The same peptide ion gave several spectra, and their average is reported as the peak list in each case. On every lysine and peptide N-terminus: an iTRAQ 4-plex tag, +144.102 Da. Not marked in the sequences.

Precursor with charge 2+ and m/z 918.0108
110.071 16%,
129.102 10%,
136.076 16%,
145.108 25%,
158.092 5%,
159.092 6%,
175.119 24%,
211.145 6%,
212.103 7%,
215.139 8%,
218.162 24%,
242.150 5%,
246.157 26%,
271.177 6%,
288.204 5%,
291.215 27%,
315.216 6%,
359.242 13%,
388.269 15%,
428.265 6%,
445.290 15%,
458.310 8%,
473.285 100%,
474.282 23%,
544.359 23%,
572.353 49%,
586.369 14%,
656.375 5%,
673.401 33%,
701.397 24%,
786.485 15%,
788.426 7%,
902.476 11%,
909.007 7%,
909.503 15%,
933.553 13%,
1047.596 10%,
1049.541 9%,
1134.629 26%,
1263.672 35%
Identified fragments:
  175.119 y1
  288.204 y2
  458.310 y4
  586.369 y6
  673.401 y7
  786.485 y8
  933.553 y9
  1047.596 y10
  1134.629 y11
  1263.672 y12
  246.157 b1
  359.242 b2
  473.285 b3
  572.353 b4
  701.397 b5
  788.426 b6
  902.476 b7
  1049.541 b8
  158.092 y1-NH3
  271.177 y2-NH3
  656.375 y7-NH3
  218.162 a1
  445.290 a3
  544.359 a4
  909.007 prec-H2O++
  909.503 prec-NH3++
  242.150 internal-AGI
  145.108 cleaved tag
  474.282 b3 isotope
Match: TLNVESNFISGAGILR, probability 0.99
Modified residues: only the fixed ones
Share of listed intensity explained: 82%
Residues the ladder does not order: G11-A12, G13-I14

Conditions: The sample was obtained from Plasmodium falciparum. Which fragmentation method? HCD.